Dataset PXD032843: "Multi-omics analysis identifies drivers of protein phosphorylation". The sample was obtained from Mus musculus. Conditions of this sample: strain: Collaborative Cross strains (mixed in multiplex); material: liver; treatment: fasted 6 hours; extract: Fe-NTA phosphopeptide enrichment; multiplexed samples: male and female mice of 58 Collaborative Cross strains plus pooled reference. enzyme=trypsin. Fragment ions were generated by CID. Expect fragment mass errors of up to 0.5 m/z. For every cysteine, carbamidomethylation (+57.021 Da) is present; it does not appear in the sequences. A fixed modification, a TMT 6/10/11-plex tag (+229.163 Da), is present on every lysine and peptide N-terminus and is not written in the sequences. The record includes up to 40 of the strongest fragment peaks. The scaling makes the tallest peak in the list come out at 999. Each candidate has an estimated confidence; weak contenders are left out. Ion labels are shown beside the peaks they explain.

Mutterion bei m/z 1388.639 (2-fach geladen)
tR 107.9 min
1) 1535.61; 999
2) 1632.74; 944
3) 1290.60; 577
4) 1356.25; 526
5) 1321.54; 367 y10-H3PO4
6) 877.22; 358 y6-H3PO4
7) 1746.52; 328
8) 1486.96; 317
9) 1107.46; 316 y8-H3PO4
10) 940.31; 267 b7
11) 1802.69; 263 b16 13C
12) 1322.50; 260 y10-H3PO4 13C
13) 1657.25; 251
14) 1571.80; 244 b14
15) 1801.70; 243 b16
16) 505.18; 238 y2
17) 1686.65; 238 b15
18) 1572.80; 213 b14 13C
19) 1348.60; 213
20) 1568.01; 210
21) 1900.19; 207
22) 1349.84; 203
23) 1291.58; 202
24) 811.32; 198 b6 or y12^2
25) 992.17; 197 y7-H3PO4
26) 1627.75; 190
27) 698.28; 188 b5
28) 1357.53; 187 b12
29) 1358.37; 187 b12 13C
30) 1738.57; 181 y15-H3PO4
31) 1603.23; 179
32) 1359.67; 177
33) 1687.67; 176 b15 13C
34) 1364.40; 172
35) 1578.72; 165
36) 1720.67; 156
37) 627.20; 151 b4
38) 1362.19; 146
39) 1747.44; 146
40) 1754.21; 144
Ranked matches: {"NGILAIEGTGSDVDDDMS(+79.97)GDEK": "90%"}
Formula: C105[13C]8H185N26[15N]2O48PS
Observed mass: 2775.263 Da